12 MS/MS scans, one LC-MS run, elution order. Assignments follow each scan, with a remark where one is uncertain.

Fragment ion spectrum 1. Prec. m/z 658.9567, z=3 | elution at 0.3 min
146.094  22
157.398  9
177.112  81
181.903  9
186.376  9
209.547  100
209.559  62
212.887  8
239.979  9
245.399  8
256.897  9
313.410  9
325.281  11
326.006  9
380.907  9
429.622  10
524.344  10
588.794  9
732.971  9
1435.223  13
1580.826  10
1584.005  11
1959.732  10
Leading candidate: no peptide assigned
Neutral mass: 1973.848 Da

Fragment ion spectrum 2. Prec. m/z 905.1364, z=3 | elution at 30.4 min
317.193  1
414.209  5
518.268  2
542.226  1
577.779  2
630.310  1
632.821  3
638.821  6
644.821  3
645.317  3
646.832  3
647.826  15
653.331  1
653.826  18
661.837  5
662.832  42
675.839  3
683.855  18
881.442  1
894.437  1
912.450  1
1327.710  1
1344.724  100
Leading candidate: not identified
Neutral mass: 2712.387 Da

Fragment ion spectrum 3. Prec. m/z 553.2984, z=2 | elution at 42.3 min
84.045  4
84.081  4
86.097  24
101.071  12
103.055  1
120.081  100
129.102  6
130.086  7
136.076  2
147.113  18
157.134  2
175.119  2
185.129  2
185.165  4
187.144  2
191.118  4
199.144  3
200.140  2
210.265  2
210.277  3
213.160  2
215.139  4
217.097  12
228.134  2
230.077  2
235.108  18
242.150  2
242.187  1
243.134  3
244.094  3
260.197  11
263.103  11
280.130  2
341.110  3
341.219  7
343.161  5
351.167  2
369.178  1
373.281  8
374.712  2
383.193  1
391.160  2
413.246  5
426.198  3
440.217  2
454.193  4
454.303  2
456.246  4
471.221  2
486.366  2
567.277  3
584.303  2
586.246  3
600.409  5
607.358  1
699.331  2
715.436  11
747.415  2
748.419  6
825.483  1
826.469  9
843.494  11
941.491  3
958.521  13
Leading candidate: DNVFQEIIK (0.35)
Neutral mass: 1104.582 Da
Ion assignments:
imm E-H2O: 84.045
imm K-NH3: 84.081
imm L/I: 86.097
imm Q: 101.071
imm F: 120.081
y1-H2O: 129.102
y1-NH3: 130.086
y1: 147.113
internal EI-CO: 215.139
b2: 230.077
y2-H2O: 242.187
internal EI: 243.134
y2: 260.197
y3: 373.281
b8-H2O: 941.491

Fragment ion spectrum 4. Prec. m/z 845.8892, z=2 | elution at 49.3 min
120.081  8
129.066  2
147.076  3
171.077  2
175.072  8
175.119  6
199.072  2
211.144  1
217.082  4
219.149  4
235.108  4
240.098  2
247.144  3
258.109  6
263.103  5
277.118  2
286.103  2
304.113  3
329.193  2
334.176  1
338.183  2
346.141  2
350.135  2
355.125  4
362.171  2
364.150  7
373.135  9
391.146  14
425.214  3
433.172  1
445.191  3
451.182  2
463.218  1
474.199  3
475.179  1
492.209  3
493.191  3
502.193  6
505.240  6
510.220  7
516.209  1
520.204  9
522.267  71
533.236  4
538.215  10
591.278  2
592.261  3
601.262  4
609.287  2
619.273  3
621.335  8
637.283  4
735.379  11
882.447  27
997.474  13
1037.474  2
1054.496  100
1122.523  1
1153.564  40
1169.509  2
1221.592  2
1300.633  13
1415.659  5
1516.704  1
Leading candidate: no peptide assigned
Neutral mass: 1689.764 Da

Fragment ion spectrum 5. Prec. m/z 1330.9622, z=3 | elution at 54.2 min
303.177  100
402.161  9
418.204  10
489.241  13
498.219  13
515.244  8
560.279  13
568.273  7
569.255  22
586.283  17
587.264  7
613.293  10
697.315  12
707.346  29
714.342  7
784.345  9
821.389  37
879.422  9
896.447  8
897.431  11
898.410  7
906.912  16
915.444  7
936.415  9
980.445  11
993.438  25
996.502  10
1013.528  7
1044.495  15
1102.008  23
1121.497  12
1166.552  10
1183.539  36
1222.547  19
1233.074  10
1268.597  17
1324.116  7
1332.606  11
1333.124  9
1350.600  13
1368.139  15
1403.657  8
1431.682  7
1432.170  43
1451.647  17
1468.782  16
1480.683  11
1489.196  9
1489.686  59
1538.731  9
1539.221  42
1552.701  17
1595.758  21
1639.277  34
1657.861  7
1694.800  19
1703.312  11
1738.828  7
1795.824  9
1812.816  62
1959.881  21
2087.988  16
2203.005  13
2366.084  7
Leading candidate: none found
Neutral mass: 3989.865 Da

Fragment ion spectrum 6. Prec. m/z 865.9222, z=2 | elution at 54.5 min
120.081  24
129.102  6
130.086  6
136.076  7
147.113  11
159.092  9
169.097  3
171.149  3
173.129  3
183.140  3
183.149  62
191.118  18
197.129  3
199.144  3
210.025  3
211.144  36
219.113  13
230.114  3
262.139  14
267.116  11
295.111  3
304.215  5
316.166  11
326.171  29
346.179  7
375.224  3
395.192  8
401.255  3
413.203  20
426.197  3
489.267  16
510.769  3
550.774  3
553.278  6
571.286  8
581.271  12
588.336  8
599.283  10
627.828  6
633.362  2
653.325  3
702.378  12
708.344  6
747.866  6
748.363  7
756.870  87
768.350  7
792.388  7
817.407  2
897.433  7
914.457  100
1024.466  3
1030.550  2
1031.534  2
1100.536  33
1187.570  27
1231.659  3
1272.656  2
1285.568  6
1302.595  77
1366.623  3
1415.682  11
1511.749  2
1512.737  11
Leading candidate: none found
Neutral mass: 1729.830 Da

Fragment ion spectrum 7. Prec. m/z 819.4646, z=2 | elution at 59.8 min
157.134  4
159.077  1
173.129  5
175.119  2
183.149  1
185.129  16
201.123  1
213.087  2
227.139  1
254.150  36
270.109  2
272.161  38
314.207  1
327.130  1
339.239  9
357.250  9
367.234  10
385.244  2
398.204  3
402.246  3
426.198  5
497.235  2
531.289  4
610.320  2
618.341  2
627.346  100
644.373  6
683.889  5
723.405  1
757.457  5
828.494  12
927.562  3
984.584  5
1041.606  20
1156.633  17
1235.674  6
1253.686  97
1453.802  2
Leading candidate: no peptide assigned
Neutral mass: 1636.915 Da

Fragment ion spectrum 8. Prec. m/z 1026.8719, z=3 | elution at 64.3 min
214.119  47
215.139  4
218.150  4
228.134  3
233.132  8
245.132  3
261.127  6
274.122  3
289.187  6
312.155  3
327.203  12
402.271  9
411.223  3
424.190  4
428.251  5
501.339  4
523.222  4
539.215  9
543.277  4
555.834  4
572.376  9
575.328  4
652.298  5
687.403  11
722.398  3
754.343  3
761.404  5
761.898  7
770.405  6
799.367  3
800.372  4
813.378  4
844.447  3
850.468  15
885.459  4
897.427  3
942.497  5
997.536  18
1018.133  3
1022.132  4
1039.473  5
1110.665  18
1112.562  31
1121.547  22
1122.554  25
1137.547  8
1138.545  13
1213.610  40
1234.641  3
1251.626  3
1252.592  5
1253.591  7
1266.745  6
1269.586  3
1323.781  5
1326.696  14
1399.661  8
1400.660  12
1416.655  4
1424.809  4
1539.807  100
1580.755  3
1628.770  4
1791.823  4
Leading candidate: no confident match
Neutral mass: 3077.594 Da
Several fragments fit a peptide of similar m/z: M[+15.9949]IYDIFMPALSSTMTEGK (2+), giving b2 261.127, b3 424.190, b4 539.215, b5 652.298, b6 799.367, y11 1121.547, y12 1252.592, y13 1399.661

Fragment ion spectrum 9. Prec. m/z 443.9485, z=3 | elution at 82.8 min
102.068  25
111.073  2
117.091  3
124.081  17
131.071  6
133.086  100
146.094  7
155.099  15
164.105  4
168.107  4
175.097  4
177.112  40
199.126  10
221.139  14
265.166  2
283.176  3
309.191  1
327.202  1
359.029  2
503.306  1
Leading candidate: not identified
Neutral mass: 1328.824 Da

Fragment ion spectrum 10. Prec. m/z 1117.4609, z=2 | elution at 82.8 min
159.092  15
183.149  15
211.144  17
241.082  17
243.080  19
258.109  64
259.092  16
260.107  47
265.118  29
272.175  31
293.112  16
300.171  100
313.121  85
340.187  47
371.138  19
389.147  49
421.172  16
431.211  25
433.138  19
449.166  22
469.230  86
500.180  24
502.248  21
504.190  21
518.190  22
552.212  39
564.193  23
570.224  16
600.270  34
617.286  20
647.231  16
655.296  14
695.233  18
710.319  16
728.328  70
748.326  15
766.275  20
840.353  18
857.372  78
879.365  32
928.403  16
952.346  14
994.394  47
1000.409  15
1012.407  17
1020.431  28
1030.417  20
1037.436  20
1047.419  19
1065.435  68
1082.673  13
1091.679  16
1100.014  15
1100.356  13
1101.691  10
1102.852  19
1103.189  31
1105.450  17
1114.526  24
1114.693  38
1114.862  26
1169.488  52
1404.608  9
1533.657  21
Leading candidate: not identified
Neutral mass: 2232.907 Da

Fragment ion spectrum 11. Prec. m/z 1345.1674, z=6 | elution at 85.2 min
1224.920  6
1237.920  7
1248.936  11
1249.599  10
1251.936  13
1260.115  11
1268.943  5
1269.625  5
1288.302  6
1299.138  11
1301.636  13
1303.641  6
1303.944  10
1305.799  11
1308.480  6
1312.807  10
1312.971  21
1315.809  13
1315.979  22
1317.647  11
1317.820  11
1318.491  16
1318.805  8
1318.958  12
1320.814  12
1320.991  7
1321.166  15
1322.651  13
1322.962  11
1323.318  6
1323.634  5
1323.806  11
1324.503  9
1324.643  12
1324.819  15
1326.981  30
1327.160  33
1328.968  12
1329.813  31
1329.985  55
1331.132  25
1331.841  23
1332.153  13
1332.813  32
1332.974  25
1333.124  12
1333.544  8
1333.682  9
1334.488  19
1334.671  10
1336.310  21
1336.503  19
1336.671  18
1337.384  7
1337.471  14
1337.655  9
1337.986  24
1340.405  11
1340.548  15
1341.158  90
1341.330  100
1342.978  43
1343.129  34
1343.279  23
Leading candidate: not identified
Neutral mass: 8064.961 Da

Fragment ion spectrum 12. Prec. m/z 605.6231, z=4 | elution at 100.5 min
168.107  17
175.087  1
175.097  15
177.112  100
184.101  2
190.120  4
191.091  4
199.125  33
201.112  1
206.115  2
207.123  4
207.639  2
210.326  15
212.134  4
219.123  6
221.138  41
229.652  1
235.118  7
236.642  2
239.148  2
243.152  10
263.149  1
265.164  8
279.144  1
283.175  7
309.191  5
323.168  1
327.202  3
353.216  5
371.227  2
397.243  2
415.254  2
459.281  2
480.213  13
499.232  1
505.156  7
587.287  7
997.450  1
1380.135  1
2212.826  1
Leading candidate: unknown
Neutral mass: 2418.463 Da

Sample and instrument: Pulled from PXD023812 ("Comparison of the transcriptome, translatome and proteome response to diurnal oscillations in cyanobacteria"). Origin (species): Synechocystis sp. PCC 6803 substr. GT-I. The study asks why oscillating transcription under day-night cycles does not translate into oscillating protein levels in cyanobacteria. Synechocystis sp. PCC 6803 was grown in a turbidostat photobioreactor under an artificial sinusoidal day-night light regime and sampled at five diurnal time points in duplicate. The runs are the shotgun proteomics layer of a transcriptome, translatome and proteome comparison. Conditions of this sample: strain: PCC 6803 substrain GT-I; material: cells; medium: BG-11; setting: turbidostat photobioreactor, artificial day-night light regime, 7% CO2. Enzyme: trypsin. The measurements used Q Exactive HF as the mass spectrometer and HCD for fragmentation.